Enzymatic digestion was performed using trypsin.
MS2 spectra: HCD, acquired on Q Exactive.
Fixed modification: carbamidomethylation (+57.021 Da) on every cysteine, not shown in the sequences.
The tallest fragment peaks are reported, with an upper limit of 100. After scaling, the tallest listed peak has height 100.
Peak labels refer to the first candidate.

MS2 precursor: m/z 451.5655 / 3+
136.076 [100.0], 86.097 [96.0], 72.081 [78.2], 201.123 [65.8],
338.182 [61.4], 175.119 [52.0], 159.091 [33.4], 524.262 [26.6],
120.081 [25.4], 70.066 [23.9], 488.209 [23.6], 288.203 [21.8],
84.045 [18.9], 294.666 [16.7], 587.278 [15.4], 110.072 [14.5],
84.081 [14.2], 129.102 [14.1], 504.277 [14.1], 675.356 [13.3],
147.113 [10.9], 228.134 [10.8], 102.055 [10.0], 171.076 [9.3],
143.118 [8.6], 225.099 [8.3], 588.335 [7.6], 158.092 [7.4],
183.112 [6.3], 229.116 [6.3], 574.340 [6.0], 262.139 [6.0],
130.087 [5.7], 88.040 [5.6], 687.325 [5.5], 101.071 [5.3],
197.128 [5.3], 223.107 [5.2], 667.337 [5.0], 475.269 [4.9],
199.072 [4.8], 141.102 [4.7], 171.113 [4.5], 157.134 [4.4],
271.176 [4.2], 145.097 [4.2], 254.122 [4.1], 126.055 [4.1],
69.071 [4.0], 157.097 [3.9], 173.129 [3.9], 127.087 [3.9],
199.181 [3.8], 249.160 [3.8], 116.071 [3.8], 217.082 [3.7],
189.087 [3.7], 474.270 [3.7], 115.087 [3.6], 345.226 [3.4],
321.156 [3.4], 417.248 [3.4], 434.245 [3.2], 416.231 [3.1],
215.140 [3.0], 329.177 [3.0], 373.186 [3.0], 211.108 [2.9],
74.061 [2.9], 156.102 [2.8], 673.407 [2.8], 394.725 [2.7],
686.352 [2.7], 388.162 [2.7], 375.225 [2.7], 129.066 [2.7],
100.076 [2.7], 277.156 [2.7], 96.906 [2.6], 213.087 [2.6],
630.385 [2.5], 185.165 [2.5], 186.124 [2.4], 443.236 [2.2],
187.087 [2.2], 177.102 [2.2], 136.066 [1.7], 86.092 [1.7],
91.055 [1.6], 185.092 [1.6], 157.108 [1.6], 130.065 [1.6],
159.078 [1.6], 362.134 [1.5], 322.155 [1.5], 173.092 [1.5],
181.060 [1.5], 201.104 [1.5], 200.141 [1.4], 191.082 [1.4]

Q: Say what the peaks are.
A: 175.119 = y1+; 288.203 = y2+; 417.248 = y3+; 504.277 = y4+; 667.337 = y5+; 373.186 = b3+; 488.209 = b4+; 587.278 = b5+; 686.352 = b6+; 157.108 = y1-H2O+; 158.092 = y1-NH3+; 271.176 = y2-NH3+; 254.122 = b2-H2O+; 88.040 = a1+; 189.087 = internal TD-CO; 199.072 = internal TD-H2O; 217.082 = internal TD; 72.081 = V immonium; 74.061 = T immonium; 84.045 = E-H2O immonium; 86.097 = L/I immonium; 102.055 = E immonium; 136.076 = Y immonium

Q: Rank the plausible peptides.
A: DRTDVVYSEIR
Certainty: near certain, 98%

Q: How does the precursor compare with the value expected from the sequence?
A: Error in ppm: +1.1 (calculated m/z 451.5650).

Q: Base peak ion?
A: The peak at m/z 136.076 comes from Y immonium, that is, the immonium ion of tyrosine.

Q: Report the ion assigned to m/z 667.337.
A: m/z 667.337 is due to y5+, that is, the last 5 residues (YSEIR), charge 1+.